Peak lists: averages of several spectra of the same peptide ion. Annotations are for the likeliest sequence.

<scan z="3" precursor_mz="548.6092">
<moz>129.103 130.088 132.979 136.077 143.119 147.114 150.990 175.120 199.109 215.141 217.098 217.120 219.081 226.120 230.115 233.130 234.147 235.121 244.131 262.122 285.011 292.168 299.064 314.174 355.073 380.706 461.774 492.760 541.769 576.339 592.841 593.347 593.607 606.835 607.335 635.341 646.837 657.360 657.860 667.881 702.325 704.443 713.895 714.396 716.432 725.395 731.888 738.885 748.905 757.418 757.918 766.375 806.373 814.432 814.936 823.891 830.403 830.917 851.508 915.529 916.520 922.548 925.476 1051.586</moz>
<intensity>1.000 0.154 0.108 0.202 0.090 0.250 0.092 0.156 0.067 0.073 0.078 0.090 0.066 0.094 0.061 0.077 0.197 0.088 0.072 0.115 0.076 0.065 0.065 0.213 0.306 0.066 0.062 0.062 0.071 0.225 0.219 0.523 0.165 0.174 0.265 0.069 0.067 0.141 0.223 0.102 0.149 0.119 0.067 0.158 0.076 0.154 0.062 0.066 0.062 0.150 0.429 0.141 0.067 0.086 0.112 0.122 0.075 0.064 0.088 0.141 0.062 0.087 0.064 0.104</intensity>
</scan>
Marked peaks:
ion	m/z
y1 +K	147.114
y2 +S	234.147
y5 +TQI	576.339
y6 +K	704.443
y7 +F	851.508
y8 +A	922.548
y8 2+	461.774
y9 +E	1051.586
y13 2+	748.905
y1-H2O	129.103
y1-NH3	130.088
y2-NH3	217.120
Rank 1: M[+15.9949]DKCVEAFKTQISK [firm]
Mods: oxidation on M1
Calculated mass: 1642.8059 Da
Intensity explained: 27%
Protein's organism: Escherichia coli
Order taken from the database: D2-V5, T10-I12

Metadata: Taxonomy: Escherichia coli. Ions fragmented via HCD.